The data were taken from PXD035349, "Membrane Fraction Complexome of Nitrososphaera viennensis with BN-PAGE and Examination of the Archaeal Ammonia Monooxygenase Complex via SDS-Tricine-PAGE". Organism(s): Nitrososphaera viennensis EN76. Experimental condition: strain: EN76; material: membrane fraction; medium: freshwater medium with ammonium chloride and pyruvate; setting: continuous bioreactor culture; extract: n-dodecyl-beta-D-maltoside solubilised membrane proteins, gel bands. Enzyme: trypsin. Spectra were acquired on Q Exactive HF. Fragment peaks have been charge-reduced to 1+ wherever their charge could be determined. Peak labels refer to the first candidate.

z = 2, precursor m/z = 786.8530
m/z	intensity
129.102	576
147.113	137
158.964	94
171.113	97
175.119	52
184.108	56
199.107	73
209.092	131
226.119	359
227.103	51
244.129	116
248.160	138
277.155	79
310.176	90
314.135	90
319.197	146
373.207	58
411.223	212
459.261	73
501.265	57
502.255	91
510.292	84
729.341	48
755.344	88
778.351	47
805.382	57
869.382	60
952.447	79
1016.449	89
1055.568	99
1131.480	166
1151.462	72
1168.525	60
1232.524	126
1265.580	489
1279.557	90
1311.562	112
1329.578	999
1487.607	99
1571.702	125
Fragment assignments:
ion	m/z
y1-H2O	129.102
y1	147.113
PT-CO internal	171.113
PT internal	199.107
b2-H2O	226.119
b2-NH3	227.103
b2	244.129
y2	248.160
PTD internal	314.135
y3	319.197
y12++	729.341
y6	755.344
y7-CH4SO	805.382
y7	869.382
y8-CH4SO	952.447
y8	1016.449
y9	1131.480
y10-CH4SO	1168.525
y10	1232.524
y11-CH4SO	1265.580
y11-H2O	1311.562
y11	1329.578
Likeliest peptide: DKPTDFNM(ox)SW(ox)ATK
Confidence: 75%
Other candidates: another sequence or form (prob. 25%)
Neutral mass: 1571.691 Da